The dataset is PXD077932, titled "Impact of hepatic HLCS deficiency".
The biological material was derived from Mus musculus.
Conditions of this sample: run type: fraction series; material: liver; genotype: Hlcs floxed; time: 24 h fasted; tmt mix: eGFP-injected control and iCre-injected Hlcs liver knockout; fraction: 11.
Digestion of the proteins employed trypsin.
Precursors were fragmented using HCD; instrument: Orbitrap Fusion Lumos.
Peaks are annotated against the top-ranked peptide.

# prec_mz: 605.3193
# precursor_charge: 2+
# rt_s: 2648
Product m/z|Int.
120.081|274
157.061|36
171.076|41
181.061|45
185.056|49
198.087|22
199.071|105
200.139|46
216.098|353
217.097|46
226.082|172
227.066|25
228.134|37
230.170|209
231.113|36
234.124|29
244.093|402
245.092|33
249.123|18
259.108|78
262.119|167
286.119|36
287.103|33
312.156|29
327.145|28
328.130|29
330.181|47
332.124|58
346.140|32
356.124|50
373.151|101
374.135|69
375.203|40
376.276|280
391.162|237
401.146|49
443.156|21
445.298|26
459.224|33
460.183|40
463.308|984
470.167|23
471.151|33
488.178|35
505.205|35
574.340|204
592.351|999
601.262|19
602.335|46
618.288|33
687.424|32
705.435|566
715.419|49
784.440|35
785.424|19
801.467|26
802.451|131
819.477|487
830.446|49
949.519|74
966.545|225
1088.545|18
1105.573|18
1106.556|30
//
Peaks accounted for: imm F at 120.081, int NL-CO at 200.139, a2 at 216.098, b2-H2O at 226.082, b2-NH3 at 227.066, int NL at 228.134, cleaved tag at 230.170, int FN-CO at 234.124, b2 at 244.093, int FN at 262.119, b3-H2O at 373.151, b3-NH3 at 374.135, int FNL at 375.203, y1 at 376.276, b3 at 391.162, y2-H2O at 445.298, y2 at 463.308, b4-NH3 at 488.178, b4 at 505.205, y3-H2O at 574.340, y3 at 592.351, b5-NH3 at 601.262, b5 at 618.288, y4-H2O at 687.424, y4 at 705.435, y5-H2O at 801.467, y5-NH3 at 802.451, y5 at 819.477, y6-NH3 at 949.519, y6 at 966.545
Interpretation: NEFNLESK[TMT6plex]
Confidence: confident
Other candidates: none in contention
Monoisotopic mass: 1208.6240 Da
Bonds covered: 6 of 7
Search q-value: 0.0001
Order not shown by the fragments: N1-E2